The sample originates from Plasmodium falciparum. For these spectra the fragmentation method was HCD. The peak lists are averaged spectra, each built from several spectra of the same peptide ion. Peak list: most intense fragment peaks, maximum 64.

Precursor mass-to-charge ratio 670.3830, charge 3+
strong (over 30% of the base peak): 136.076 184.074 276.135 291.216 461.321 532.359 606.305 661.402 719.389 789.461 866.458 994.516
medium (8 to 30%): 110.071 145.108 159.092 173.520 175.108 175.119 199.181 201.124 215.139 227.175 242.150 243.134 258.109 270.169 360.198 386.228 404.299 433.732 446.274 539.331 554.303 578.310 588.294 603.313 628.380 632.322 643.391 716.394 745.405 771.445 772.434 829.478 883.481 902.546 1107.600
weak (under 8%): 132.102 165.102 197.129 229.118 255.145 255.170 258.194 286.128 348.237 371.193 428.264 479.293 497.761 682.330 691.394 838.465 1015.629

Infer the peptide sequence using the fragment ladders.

The neutral mass is 2008.127 Da for the 3+ precursor at m/z 670.3830.

The y ladder begins at 19.018 (water plus a proton) and is read from the C-terminus:
y1 291.216: +272.198 = K(+144.10)
y2 404.299: +113.083 = L/I
y3 461.321: +57.022 = G
y4 532.359: +71.038 = A
y5 661.402: +129.043 = E
y6 789.461: +128.059 = Q
y7 902.546: +113.085 = L/I
y8 1015.629: +113.083 = L/I
From the final y ion to the full peptide (MH+): 993.51 = an unassigned stretch

b fragments, read from the N-terminus, starting with one proton (1.007):
b1 258.194: +257.187 = L/I with the terminal +144.10
b3 446.274: +188.080 = possibly G + M, or S + T
b? 606.305: +160.031 = possibly C + G
b? 719.389: +113.084 = L/I
b? 866.458: +147.069 = F
b? 994.516: +128.058 = Q
b? 1107.600: +113.084 = L/I

What the steps support is [iTRAQ4plex]-L(188.080 Da)(160.031 Da)LFQLLQEAGLK[iTRAQ4plex]; they leave the rest open. L is written for L/I.

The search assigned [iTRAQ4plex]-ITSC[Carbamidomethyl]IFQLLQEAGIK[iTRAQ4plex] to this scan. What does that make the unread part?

The gap of 188.080 is TS, calculated 188.080.
The gap of 160.031 is C[Carbamidomethyl], calculated 160.031.
Whole peptide: calculated 2008.127 Da, measured 2008.127.

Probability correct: 99%
Labelled peaks:
  145.108 whole tag
  199.181 int LL-28
  227.175 int LL
  242.150 int QL
  258.109 int QE
  258.194 b1
  276.135 int FQ
  291.216 y1
  371.193 int LQE
  386.228 y6-18^2+
  404.299 y2
  428.264 b3-18
  446.274 b3
  461.321 y3
  532.359 y4
  578.310 a4
  588.294 b4-18
  606.305 b4
  643.391 y5-18
  661.402 y5
  691.394 a5
  719.389 b5
  771.445 y6-18
  772.434 y6-17
  789.461 y6
  838.465 a6
  866.458 b6
  902.546 y7
  994.516 b7
  1015.629 y8
  1107.600 b8